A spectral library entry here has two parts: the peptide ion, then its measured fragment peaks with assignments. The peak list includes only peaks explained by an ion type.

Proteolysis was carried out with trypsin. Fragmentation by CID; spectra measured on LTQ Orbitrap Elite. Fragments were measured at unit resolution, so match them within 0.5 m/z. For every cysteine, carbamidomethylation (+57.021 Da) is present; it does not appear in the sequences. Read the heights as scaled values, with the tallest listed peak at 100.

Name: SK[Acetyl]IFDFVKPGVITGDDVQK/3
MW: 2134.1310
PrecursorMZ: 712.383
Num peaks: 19
258.1 14 b(2)
371.2 21 b(3)
565.0 27 y(11)++
629.1 19 y(12)++
633.3 5 b(5)
661.3 13 y(6)
662.3 5 y(6) isotope
678.6 17 y(13)++ or b(12)-H2O++
687.6 6 b(12)++
752.2 20 y(14)++
762.4 18 y(7)
809.3 26 y(15)++
875.4 10 y(8)
879.5 12 b(7)
880.5 5 b(7) isotope
883.2 100 y(16)++
939.8 99 y(17)++
1007.6 5 b(8)
1128.6 6 y(11)
Estimated confidence: high, 95%

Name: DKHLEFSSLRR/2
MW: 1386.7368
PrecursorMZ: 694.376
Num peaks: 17
363.2 3 b(3)-H2O
494.5 2 b(4)
531.4 1 y(4)
573.1 14 y(9)++
623.3 4 b(5)
624.4 2 b(5) isotope
628.3 10 y(10)-H2O++ or y(10)-NH3++
637.1 100 y(10)++
685.7 19 p-H2O++
748.4 3 y(6)-NH3
765.5 6 y(6)
766.6 3 y(6) isotope
877.5 3 y(7)-NH3
990.6 4 y(8)-NH3
991.6 2 y(8)-NH3 isotope
1213.7 5 b(10)
1214.8 3 b(10) isotope
Estimated confidence: very high, 99%

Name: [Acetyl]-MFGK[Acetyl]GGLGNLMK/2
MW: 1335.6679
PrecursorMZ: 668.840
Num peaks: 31
278.1 7 y(2)
321.1 4 b(2)
378.0 5 b(3)
391.2 6 y(3)
395.1 8 y(8)++
505.2 12 y(4)
508.8 12 y(10)++
548.2 31 b(4)
549.2 7 b(4) isotope
562.3 26 y(5)
563.3 7 y(5) isotope
582.5 100 y(11)++
605.2 11 b(5)
606.3 4 b(5) isotope
660.0 34 p-H2O++
732.4 10 y(7)
733.4 4 y(7) isotope
772.4 5 y(8)-NH3
775.3 14 b(7)
776.3 7 b(7) isotope
789.4 57 y(8)
790.4 21 y(8) isotope
832.3 10 b(8)
833.3 4 b(8) isotope
959.4 5 y(9)
1016.5 8 y(10)
1017.5 4 y(10) isotope
1059.4 20 b(10)
1060.4 12 b(10) isotope
1190.5 17 b(11)
1191.5 13 b(11) isotope
Estimated confidence: very high, 99%